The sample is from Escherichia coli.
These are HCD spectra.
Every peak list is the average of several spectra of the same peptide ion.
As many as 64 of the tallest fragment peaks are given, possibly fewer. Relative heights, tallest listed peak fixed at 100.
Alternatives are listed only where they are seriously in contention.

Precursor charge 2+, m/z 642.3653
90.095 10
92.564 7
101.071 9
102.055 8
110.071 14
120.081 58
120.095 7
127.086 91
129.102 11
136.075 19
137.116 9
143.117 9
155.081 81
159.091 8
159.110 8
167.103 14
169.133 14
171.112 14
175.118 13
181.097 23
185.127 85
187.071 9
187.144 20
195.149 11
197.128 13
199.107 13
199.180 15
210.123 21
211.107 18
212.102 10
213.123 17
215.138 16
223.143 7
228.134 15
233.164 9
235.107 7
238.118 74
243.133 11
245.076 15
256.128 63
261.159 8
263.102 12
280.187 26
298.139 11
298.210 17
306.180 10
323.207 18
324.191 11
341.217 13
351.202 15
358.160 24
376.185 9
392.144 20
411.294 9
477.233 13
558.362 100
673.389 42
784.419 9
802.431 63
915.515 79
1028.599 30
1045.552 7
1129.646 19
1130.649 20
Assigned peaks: {"y1": 185.127, "y2": 298.210, "y3": 411.294, "y4": 558.362, "y5": 673.389, "y6": 802.431, "y7": 915.515, "y8": 1028.599, "y9": 1129.646, "b2": 155.081, "b3": 256.128, "y6-18": 784.419, "b3-18": 238.118, "b4-18": 351.202, "a2": 127.086, "a3": 228.134, "internal PT-28": 171.112, "internal PT-18": 181.097, "internal TL-28": 187.144, "internal TL-18": 197.128, "internal PT": 199.107, "internal TL": 215.138, "internal FI-28": 233.164, "internal DF-28": 235.107, "internal LE": 243.133, "internal ED": 245.076, "internal FI": 261.159, "internal DF": 263.102, "internal LED": 358.160, "internal DFI": 376.185, "internal EDF": 392.144, "Imm-E": 102.055, "Imm-F": 120.081, "y9 iso1": 1130.649}
First choice: GPTLLEDFILR[Label:13C(6)15N(4)]
Conf.: 0.99
Close rivals: none in contention
Modified residues: a heavy SILAC label on R11 | Chemical formula: C53[13C]6H96N10[15N]4O17 | Share of listed intensity explained: 75% | Bonds covered: 9 of 10 | From protein: Catalase HPII (katE, P21179) | Location: 101-111 | Residues the ladder does not order: G1-P2